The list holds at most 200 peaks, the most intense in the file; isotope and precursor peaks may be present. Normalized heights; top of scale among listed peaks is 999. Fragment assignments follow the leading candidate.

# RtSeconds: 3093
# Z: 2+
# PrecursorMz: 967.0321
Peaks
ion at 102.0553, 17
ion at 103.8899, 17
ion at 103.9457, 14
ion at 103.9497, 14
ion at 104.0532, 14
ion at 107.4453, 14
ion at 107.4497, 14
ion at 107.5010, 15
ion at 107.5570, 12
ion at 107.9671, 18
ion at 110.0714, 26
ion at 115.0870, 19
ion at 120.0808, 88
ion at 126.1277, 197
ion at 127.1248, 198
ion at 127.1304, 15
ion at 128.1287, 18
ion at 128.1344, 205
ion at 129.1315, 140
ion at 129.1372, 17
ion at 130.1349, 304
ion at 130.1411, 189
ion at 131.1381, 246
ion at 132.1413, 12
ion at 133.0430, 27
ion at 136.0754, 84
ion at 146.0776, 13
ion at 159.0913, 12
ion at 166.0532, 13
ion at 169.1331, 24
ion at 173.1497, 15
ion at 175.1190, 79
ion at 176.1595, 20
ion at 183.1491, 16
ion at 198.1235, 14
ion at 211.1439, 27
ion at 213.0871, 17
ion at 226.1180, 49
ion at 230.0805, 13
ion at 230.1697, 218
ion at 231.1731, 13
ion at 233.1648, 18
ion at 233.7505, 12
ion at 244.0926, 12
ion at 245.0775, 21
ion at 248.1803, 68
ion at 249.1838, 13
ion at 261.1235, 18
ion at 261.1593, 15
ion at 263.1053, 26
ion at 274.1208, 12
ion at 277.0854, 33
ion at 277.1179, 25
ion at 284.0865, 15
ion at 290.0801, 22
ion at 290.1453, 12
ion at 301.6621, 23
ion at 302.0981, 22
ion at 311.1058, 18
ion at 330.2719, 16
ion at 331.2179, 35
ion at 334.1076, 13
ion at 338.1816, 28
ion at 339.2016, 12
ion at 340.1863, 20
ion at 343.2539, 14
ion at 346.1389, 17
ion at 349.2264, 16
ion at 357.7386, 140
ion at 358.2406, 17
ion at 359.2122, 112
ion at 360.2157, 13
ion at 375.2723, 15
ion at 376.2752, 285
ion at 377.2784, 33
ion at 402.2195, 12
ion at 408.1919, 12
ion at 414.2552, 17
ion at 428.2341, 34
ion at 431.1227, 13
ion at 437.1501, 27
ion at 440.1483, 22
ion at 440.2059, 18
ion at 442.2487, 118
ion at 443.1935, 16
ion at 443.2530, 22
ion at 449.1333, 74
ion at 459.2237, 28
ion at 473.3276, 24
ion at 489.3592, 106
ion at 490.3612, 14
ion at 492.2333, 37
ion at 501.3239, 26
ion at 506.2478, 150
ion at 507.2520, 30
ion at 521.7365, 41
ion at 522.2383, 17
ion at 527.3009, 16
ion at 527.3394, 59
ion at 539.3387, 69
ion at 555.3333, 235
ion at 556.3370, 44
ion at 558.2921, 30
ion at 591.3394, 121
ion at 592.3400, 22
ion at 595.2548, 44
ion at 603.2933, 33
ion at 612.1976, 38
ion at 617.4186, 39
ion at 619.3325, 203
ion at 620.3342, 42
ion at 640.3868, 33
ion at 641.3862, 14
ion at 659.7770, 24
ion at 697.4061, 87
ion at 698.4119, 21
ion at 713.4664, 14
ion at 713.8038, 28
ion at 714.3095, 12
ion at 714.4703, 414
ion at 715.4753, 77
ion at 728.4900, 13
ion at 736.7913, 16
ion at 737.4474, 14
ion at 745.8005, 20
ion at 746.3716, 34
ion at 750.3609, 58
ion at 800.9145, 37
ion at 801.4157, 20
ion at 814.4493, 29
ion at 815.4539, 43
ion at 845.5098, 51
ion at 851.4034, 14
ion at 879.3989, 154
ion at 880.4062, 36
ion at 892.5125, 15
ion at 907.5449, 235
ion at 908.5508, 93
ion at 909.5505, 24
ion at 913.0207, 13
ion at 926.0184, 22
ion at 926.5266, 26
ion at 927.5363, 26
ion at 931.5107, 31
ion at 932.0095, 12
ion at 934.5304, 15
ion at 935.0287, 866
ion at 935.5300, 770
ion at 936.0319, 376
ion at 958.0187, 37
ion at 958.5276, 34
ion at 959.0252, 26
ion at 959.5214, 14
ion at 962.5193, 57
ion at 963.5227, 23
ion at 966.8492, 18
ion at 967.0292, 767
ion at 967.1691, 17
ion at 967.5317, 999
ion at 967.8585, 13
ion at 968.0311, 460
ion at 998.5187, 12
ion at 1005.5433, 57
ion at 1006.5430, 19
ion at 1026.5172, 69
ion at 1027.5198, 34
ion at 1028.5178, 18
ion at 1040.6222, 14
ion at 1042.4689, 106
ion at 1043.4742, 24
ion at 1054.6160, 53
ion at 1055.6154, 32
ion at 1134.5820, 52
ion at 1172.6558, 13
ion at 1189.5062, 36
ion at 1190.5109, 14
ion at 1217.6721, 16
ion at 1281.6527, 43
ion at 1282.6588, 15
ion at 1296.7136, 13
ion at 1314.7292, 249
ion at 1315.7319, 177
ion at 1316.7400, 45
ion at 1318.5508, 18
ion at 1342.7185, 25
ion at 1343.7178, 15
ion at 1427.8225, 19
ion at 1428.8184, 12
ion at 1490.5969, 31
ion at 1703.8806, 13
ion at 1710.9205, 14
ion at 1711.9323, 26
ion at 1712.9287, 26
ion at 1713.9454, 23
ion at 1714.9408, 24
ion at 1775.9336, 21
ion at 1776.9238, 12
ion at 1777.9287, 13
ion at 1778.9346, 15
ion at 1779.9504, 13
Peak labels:
376.28 y1 +K(tmt)
539.34 y2 +Y
640.39 y3 +T
697.41 y4 +G
907.54 y6 +PL
1054.62 y7 +F
1217.67 y8 +Y
1314.73 y9 +P
1427.82 y10 +I
359.21 b1 +(tmt)-E
506.25 b2 +M(ox)
619.33 b3 +I
1026.52 b6 +PYF
1296.71 y9-18
442.25 b2-64
555.33 b3-64
815.45 b5-64
962.52 b6-64
1172.66 b8-64
331.22 a1
591.34 a3
998.52 a6
935.03 precursor-64(2+)
958.02 precursor-18(2+)
967.03 precursor(2+)
408.19 int PYF
102.06 imm E
104.05 imm M
120.08 imm F
136.08 imm Y
230.17 whole tag
126.13 reporter
127.12 reporter
127.13 reporter
128.13 reporter
128.13 reporter
129.13 reporter
129.14 reporter
130.13 reporter
130.14 reporter
131.14 reporter
132.14 reporter 13C
231.17 whole tag 13C
360.22 b1 13C
377.28 y1 13C
443.25 b2-64 13C
507.25 b2 13C
556.34 b3-64 13C
592.34 a3 13C
620.33 b3 13C
641.39 y3 13C
698.41 y4 13C
908.55 y6 13C
909.55 y6 13C2
935.53 precursor-64(2+) 13C
936.03 precursor-64(2+) 13C2
958.53 precursor-18(2+) 13C
959.03 precursor-18(2+) 13C2
959.52 precursor-18(2+) 13C3
963.52 b6-64 13C
967.53 precursor(2+) 13C
968.03 precursor(2+) 13C2
1027.52 b6 13C
1028.52 b6 13C2
1055.62 y7 13C
1315.73 y9 13C
1316.74 y9 13C2
1428.82 y10 13C
Suggested sequence: (tmt)-EM(ox)IPYFPLGTYK(tmt)
ID confidence: almost certain, 99%
PTMs: a TMT 6/10/11-plex tag on the N-terminus, oxidation on M2 and a TMT 6/10/11-plex tag on K12; Chemical formula: C87[13C]8H143N15[15N]2O23S; Precursor mass error: +1.2 ppm; Bonds covered: 10 of 11; From protein: 2-oxoglutarate oxidoreductase (DQK91_04190, A0A6P1ZN89); Residues: 236-247; Precursor neutral mass: 1932.050 Da; Order taken from the database: P7-L8

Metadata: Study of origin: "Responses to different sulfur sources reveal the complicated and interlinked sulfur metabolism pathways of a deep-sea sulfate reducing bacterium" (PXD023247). Taxonomy: Oceanidesulfovibrio marinus. Recorded for this sample: run type: fraction series; strain: CS1; material: cells. Proteolysis: trypsin. The spectra come from Q Exactive Plus, and fragmentation was by HCD.